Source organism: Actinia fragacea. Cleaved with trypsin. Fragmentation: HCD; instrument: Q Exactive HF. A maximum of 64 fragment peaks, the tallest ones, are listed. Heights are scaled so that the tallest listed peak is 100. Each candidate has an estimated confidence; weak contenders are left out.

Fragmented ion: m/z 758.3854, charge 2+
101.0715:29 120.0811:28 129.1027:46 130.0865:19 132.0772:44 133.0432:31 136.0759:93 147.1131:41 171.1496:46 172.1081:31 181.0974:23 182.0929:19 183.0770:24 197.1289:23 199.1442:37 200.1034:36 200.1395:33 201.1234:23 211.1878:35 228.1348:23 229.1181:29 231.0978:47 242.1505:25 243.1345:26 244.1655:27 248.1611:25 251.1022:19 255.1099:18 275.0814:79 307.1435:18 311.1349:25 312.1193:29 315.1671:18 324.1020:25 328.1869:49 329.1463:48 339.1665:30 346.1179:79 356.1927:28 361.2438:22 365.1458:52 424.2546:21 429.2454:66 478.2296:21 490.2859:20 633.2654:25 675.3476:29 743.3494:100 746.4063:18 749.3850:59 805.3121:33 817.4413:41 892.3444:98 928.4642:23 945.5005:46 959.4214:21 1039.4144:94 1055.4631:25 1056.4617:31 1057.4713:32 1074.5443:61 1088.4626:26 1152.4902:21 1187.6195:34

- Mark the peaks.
  y1 at 147.1131; y2 at 248.1611; y3 at 361.2438; y4 at 490.2859; y6 at 746.4063; y7 at 817.4413; y8 at 945.5005; y9 at 1074.5443; y10 at 1187.6195; b2 at 200.1034; b3 at 329.1463; y1-H2O at 129.1027; y1-NH3 at 130.0865; b2-H2O at 182.0929; b2-NH3 at 183.0770; b3-H2O at 311.1349; b3-NH3 at 312.1193; a1 at 101.0715; a2 at 172.1081; precursor-H2O 2+ at 749.3850

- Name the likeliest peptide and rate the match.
    QAELEQAQQELTK (secure)

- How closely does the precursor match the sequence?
  The calculated value is m/z 758.3861, and the resulting error is -0.9 ppm.